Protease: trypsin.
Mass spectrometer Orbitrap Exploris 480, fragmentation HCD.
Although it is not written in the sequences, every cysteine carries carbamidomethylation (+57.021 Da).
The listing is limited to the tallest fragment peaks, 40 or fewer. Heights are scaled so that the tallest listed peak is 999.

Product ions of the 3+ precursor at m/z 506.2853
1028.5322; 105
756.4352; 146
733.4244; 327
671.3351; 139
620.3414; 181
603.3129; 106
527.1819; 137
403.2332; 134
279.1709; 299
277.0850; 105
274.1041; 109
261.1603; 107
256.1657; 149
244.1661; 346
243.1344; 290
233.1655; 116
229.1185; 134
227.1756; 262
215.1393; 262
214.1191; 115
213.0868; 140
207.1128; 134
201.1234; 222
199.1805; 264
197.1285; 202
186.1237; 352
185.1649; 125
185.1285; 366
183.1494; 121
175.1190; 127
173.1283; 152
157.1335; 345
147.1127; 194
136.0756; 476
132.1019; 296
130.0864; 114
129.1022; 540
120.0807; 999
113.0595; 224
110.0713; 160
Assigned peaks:
- 120.0807: immonium F
- 129.1022: y1-H2O
- 130.0864: y1-NH3
- 147.1127: y1
- 186.1237: a2
- 214.1191: b2
- 244.1661: y2
- 256.1657: ALA internal
- 274.1041: SDA internal
- 603.3129: y5-NH3
- 620.3414: y5
- 671.3351: b7
- 733.4244: y6
Candidate peptides:
#1 NVSDALAILQFTPK - 90%
Modifications: none; Formula: C69H113N17O21; Theoretical neutral mass: 1515.8297 Da; Error: +2.9 ppm; Explained intensity: 40%; Bonds covered: 6 of 13; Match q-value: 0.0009; Neutral mass: 1515.834 Da; Order taken from the database: N1-V2, S3-A7, Q10-T12